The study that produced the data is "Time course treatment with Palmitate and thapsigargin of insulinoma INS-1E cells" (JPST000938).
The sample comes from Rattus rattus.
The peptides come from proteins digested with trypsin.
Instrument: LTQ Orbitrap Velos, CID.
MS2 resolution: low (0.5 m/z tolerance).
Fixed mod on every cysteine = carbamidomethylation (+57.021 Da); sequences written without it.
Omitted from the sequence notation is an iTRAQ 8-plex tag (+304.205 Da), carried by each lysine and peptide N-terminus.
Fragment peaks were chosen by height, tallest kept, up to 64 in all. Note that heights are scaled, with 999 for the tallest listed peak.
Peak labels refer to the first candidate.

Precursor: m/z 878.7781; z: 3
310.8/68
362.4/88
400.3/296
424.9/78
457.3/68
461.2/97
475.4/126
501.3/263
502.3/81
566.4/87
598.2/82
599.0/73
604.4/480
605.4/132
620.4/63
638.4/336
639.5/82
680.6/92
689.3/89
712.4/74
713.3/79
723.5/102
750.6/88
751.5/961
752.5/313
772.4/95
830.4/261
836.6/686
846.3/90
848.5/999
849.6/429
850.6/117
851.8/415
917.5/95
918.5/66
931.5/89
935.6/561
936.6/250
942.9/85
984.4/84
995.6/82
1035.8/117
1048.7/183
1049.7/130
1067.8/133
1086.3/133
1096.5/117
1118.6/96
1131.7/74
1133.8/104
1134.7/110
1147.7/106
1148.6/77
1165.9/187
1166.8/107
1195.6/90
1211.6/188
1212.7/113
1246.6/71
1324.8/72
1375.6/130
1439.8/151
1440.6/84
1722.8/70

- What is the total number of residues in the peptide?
  It has 20 residues.

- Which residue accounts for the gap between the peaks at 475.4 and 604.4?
  A difference of 129.0 is observed; it matches glutamate (E), residue mass 129.0.

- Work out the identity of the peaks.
  m/z 310.8: y5-H2O++
m/z 362.4: b1+
m/z 400.3: y3+
m/z 457.3: b2-H2O+
m/z 475.4: b2+
m/z 501.3: y4+
m/z 502.3: y4+ iso1
m/z 598.2: y10++
m/z 604.4: b3+
m/z 605.4: b3+ iso1
m/z 620.4: y5-H2O+
m/z 638.4: y5+
m/z 639.5: y5+ iso1
m/z 712.4: y12++
m/z 723.5: a4+
m/z 751.5: y6+ or b4+
m/z 830.4: b5-H2O+ or y7-H2O+
m/z 848.5: y7+ or b5+
m/z 917.5: y8-H2O+
m/z 935.6: y8+
m/z 936.6: y8+ iso1
m/z 942.9: y16++ or b14++
m/z 995.6: b6+
m/z 1048.7: y9+
m/z 1049.7: y9+ iso1
m/z 1067.8: b16++
m/z 1195.6: y10+
m/z 1211.6: b8+
m/z 1212.7: b8+ iso1
m/z 1324.8: b9+
m/z 1439.8: b10+
m/z 1440.6: b10+ iso1

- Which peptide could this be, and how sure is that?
  GLEFPM(+15.99)TDLDM(+15.99)LSPIHTPQR
Match probability: 0.99

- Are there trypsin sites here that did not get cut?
  The peptide contains none.

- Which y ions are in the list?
  y3, y4, y5, y8, y9, y10 and y12.

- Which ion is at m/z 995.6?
  m/z 995.6 corresponds to b6+, i.e. the first 6 residues (GLEFPM), charge 1+.